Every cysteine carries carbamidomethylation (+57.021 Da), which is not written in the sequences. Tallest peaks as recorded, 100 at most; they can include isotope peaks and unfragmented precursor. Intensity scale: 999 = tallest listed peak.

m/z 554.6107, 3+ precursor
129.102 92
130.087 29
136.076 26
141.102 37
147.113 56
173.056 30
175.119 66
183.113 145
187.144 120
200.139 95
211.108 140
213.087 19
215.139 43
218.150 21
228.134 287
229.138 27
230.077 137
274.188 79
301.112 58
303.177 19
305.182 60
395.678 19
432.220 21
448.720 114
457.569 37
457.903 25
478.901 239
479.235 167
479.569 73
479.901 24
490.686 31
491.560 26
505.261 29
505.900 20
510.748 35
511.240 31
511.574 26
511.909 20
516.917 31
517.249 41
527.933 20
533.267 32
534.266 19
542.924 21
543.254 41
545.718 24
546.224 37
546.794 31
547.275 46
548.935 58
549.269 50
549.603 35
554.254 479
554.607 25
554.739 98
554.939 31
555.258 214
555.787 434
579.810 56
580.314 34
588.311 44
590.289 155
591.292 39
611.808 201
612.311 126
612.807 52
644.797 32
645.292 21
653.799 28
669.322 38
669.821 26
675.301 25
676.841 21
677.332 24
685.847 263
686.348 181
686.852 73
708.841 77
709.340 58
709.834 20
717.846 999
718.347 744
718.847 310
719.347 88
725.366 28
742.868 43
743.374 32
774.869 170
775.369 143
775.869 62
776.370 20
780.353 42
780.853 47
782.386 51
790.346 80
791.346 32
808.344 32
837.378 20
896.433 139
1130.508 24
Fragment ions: 717.846 y12++ | 718.347 y12++ 13C | 718.847 y12++ 13C2 | 228.134 b2 | 685.847 y12-CH4SO++ | 478.901 y12+++ | 611.808 y10++ | 686.348 y12-CH4SO++ 13C | 774.869 y13++ | 479.235 y12+++ 13C | 775.369 y13++ 13C | 211.108 b2-NH3 | 612.311 y10++ 13C | 200.139 a2 | 129.102 y1-H2O | 719.347 y12++ 13C3 | 708.841 y12-H2O++ | 479.569 y12+++ 13C2 | 686.852 y12-CH4SO++ 13C2 | 775.869 y13++ 13C2 | 305.182 y3 | 709.340 y12-H2O++ 13C | 548.935 p-NH3+++ | 579.810 y10-CH4SO++ | 147.113 y1 | 612.807 y10++ 13C2 | 549.269 p-NH3+++ 13C | 742.868 y13-CH4SO++ | 517.249 y13+++ 13C | 669.322 y11++ | 549.603 p-NH3+++ 13C2 | 580.314 y10-CH4SO++ 13C | 743.374 y13-CH4SO++ 13C | 516.917 y13+++ | 554.939 p+++ 13C | 130.087 y1-NH3 | 229.138 b2 13C | 669.821 y11++ 13C | 554.607 p+++ | 479.901 y12+++ 13C3 | 218.150 y2 | 837.378 b7-NH3 | 776.370 y13++ 13C3 | 213.087 internal-PD
Rank 1: INPDEREEM(ox)KVSAK
Chance of being right: 0.99
Modified residues: oxidation on M9
Molecular formula: C68H116N20O26S
Calculated monoisotopic mass: 1660.8090 Da
Mass error: +0.7 ppm
Explained intensity: 60%
Cleavages seen: 7 of 13
Species: Homo sapiens
Order taken from the database: E5-V11

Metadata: The material is from Homo sapiens. Fragmentation was done with HCD.